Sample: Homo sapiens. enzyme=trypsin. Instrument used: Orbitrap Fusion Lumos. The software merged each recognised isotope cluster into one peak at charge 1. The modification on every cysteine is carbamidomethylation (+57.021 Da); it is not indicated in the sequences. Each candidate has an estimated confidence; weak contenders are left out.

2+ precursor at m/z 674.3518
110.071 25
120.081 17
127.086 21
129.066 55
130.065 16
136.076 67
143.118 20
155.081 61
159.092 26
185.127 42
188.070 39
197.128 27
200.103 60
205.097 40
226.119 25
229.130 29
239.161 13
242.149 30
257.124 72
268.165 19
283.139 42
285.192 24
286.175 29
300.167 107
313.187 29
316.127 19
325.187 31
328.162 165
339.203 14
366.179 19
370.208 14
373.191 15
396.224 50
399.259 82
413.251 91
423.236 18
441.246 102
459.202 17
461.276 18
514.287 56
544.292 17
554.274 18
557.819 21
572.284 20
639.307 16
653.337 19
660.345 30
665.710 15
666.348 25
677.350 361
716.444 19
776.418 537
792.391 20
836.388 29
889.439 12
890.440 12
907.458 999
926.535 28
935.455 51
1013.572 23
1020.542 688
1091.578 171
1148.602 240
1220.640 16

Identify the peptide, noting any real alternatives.
GAAGALMVYDITR[+10.0083]
Probability correct: 0.99

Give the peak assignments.
129.066 [b2]; 136.076 [imm(Y)]; 185.127 [y1]; 200.103 [b3]; 229.130 [a4]; 242.149 [int(GAL)]; 257.124 [b4]; 268.165 [y2-H2O]; 286.175 [y2]; 300.167 [a5]; 313.187 [int(AGAL)]; 328.162 [b5]; 373.191 [int(GALM)]; 399.259 [y3]; 413.251 [a6]; 423.236 [b6-H2O]; 441.246 [b6]; 514.287 [y4]; 544.292 [a7]; 554.274 [b7-H2O]; 572.284 [b7]; 677.350 [y5]; 776.418 [y6]; 889.439 [y7-H2O]; 890.440 [y7-H2O M+1]; 907.458 [y7]; 1020.542 [y8]; 1091.578 [y9]; 1148.602 [y10]

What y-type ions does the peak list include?
y1, y2, y3, y4, y5, y6, y7, y8, y9 and y10.

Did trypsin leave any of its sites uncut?
It has none.

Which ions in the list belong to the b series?
b2, b3, b4, b5, b6 and b7.

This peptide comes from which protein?
Ras-related protein Rab-14 (RAB14, P61106), residues 83 to 95.